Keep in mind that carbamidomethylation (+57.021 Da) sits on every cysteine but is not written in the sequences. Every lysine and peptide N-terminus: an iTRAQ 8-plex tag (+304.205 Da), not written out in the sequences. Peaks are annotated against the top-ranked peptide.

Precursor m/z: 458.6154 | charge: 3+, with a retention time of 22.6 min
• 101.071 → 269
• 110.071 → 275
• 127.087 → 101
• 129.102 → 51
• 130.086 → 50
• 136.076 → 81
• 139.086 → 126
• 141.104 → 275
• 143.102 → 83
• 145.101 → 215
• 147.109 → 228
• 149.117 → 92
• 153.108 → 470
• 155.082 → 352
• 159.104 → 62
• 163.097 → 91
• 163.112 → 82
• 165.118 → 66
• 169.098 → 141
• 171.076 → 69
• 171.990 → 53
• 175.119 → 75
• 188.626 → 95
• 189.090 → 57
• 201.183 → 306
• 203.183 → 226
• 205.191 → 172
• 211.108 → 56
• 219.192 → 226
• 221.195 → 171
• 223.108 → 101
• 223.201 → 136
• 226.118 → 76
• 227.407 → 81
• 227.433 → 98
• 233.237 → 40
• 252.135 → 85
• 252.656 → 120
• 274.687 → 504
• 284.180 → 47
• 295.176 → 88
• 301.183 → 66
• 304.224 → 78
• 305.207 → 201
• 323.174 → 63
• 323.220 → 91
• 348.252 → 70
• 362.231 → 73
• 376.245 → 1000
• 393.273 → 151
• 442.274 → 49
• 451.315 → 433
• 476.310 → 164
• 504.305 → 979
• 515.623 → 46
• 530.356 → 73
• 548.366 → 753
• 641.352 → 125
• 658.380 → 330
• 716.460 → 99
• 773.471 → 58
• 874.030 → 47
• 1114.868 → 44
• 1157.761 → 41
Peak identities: 451.315 -> y1 +K, 548.366 -> y2 +P, 274.687 -> y2(2+), 716.460 -> y4 +PA, 773.471 -> y5 +G, 376.245 -> b1 +A, 504.305 -> b2 +Q, 658.380 -> b4 +PG, 530.356 -> y2-18, 641.352 -> b4-17, 348.252 -> a1, 476.310 -> a2, 127.087 -> internal PG-28, 155.082 -> internal PG, 169.098 -> internal PA, 226.118 -> internal QP, 101.071 -> immonium Q, 305.207 -> whole tag
Peptide call: AQPGPAPK (confidence 99%)
Mods: only the fixed ones | Formula: C48[13C]14H104N16[15N]2O16 | Calculated monoisotopic mass: 1372.8288 Da | Explained intensity: 52% | Bond coverage: 6 of 7 | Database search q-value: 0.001

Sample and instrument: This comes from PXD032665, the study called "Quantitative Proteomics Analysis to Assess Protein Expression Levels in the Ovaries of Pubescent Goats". Organism: Capra hircus. Experimental condition: strain: Anhui white goat; material: ovary; itraq mix: prepubertal and pubertal ovaries. Digestion: trypsin. Analysis was carried out on Q Exactive HF.